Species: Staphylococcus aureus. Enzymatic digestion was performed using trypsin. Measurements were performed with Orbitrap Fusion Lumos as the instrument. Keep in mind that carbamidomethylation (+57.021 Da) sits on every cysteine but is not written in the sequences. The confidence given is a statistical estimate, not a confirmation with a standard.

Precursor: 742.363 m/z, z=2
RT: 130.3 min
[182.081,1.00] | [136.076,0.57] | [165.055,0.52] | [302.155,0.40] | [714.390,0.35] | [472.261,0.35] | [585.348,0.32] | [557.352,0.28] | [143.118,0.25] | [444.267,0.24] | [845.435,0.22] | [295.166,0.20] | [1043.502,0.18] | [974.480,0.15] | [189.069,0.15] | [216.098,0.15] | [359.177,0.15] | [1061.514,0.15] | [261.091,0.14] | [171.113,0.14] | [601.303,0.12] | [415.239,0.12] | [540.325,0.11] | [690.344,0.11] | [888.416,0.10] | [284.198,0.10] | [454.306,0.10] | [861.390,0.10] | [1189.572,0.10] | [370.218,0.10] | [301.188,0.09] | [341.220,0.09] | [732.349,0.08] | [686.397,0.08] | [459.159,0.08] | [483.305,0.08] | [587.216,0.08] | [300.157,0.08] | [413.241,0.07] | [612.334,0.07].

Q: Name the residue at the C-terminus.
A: Tyrosine (Y).

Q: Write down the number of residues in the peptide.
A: The peptide has 14 residues.

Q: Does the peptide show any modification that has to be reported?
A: No, there is none to report.

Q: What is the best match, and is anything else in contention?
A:
  MGILGIEMESAGLY 99%

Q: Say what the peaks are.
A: 136.076: imm. Y, 143.118: int(GI-CO), 171.113: int(GI), 182.081: y1, 189.069: b2, 216.098: int(SAG), 261.091: int(EM), 284.198: int(GIL), 295.166: y2, 300.157: int(GIE), 302.155: b3, 341.220: int(GILG), 413.241: int(LGIE), 415.239: b4, 444.267: a5, 472.261: b5, 557.352: a6, 585.348: b6, 686.397: a7, 714.390: b7, 845.435: b8, 974.480: b9, 1043.502: b10-H2O, 1061.514: b10, 1189.572: b12

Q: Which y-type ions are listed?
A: y1 and y2.

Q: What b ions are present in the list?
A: b2, b3, b4, b5, b6, b7, b8, b9, b10 and b12.

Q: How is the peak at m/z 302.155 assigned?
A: m/z 302.155: b3, the first 3 residues (MGI), charge 1+.

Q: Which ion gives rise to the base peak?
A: At m/z 182.081: y1, corresponding to the last residue (Y), charge 1+.